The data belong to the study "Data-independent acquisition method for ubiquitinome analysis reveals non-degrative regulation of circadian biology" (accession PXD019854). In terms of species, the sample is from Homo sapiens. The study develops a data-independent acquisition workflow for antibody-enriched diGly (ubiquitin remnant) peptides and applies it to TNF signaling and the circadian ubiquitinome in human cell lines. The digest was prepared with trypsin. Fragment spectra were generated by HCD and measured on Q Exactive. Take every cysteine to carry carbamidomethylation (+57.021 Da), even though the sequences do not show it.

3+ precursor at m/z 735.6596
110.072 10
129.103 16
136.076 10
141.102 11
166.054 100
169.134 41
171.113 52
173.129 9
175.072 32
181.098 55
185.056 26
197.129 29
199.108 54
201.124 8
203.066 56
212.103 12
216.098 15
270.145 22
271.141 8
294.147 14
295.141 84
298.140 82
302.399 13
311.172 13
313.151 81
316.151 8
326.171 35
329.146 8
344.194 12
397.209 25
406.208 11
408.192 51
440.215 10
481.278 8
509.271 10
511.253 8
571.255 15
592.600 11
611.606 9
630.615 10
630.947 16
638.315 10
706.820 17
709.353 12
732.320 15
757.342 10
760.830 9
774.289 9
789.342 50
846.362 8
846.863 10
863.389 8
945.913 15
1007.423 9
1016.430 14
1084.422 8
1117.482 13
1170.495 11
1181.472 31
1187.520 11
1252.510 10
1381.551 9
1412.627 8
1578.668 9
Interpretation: DSLPTNPVEAPHCSEYK[+114.0429]M[+15.9949] (0.99)
Mass error: +2.5 ppm; Matched intensity: 61%; Bond coverage: 11 of 17; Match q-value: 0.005; Protein match: Oncostatin-M-specific receptor subunit beta (OSMR, Q99650); Protein positions: 930-947; Species: Homo sapiens; Neutral mass: 2203.957 Da; Specificity: one end was not made by the enzyme
Ion assignments:
166.054 → y1
295.141 → int(PTN-H2O)
298.140 → b3-H2O
313.151 → int(PTN)
203.066 → b2
408.192 → y2
789.342 → y12^2
326.171 → int(PVE)
175.072 → a2
1181.472 → y8
185.056 → b2-H2O
397.209 → int(PVEA)
630.947 → y15^3 iso1
571.255 → y3
1117.482 → y8-CH4SO
311.172 → int(NPV)
344.194 → y2-CH4SO
136.076 → imm Y
509.271 → int(PTNPV)
846.863 → y13^2 iso1
638.315 → int(PTNPVE)
630.615 → y15^3
440.215 → int(NPVE)
757.342 → y12-CH4SO^2
110.072 → imm H
1252.510 → y9
1381.551 → y10
774.289 → int(PHCSEY)
316.151 → b3
1084.422 → y7
846.362 → y13^2